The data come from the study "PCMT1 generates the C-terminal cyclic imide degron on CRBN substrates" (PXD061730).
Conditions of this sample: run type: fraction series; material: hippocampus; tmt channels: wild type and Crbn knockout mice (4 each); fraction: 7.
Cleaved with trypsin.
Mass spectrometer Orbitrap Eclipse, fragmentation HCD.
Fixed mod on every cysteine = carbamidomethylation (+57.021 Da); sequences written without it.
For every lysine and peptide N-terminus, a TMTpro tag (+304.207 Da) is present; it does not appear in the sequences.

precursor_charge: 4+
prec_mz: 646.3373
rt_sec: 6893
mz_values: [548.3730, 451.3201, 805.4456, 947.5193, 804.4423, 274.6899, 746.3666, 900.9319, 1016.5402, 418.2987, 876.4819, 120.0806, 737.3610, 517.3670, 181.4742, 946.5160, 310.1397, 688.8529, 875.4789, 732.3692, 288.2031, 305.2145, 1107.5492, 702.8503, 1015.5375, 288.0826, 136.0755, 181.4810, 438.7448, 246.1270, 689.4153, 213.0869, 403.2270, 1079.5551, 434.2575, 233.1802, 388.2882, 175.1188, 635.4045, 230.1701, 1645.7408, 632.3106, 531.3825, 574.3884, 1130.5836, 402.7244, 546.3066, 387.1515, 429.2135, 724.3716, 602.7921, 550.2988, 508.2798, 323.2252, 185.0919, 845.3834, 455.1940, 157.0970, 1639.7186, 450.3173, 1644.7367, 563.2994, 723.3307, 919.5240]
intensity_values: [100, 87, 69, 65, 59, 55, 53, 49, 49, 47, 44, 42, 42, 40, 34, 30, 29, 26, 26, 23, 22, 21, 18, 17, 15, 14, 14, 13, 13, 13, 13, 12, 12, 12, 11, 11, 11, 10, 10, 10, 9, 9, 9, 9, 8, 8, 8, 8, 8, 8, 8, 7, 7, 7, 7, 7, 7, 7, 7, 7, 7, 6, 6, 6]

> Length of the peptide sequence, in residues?
Number of residues: 17.

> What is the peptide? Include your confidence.
  EECPRPMSISPPDFSPK [99%]

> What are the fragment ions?
548.3730 = y2, 451.3201 = y1, 274.6899 = y2++, 746.3666 = b10++, 900.9319 = b13++, 120.0806 = imm F, 737.3610 = b10-H2O++, 310.1397 = int. PPD, 305.2145 = cleaved tag, 702.8503 = b9++, 434.2575 = b1, 635.4045 = y3, 546.3066 = y7++, 429.2135 = int. PMSI, 602.7921 = b7++, 563.2994 = b2, 723.3307 = b3

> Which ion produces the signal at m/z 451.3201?
The identity of the m/z 451.3201 peak is y1: the last residue (K), charge 1+.

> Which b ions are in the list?
b1, b2, b3, b7, b9, b10 and b13.